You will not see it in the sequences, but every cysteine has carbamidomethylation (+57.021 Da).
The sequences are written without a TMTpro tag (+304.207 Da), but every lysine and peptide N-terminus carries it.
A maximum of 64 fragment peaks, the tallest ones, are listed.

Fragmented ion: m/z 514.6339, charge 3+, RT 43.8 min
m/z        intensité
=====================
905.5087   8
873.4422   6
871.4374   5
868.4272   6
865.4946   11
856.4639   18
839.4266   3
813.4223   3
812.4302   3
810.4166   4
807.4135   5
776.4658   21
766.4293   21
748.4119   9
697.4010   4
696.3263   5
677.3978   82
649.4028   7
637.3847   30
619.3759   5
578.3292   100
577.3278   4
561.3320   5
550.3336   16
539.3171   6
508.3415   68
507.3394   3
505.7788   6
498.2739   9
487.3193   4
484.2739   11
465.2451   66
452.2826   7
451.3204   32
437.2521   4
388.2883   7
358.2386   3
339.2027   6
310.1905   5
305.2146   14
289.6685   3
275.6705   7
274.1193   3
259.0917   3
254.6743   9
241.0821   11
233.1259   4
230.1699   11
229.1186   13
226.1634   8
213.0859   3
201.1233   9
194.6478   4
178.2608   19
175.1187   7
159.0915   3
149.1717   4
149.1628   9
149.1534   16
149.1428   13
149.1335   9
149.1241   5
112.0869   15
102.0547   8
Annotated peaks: 102.0547: Imm-E | 201.1233: internal VE-CO | 226.1634: y1++ | 229.1186: internal VE | 241.0821: internal EE-H2O | 254.6743: y2++ | 259.0917: internal EE | 305.2146: whole tag | 310.1905: y3-H2O++ | 437.2521: a1 | 451.3204: y1 | 465.2451: b1 | 508.3415: y2 | 550.3336: a2 | 578.3292: b2 | 619.3759: y3-H2O | 637.3847: y3 | 649.4028: a3 | 677.3978: b3 | 748.4119: y4-H2O | 766.4293: y4 | 776.4658: b4 | 865.4946: y5 | 905.5087: b5
ID: CIVVEEGK
Confidence in the match: high, 99%
Mods: only the fixed ones; Molecular formula: C55[13C]14H118N12[15N]4O20S; Calculated monoisotopic mass: 1540.8780 Da; Precursor mass error: +1.2 ppm; Explained intensity: 68%; Backbone bonds with an ion: 7 of 7; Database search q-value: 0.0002; Taxon: Mus musculus; Measured neutral mass: 1540.880 Da; Residues the ladder does not order: none

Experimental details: The material is from Mus musculus. Recorded for this sample: material: heart. Enzyme: trypsin. Tandem mass spectra were obtained on Orbitrap Fusion Lumos by means of HCD fragmentation.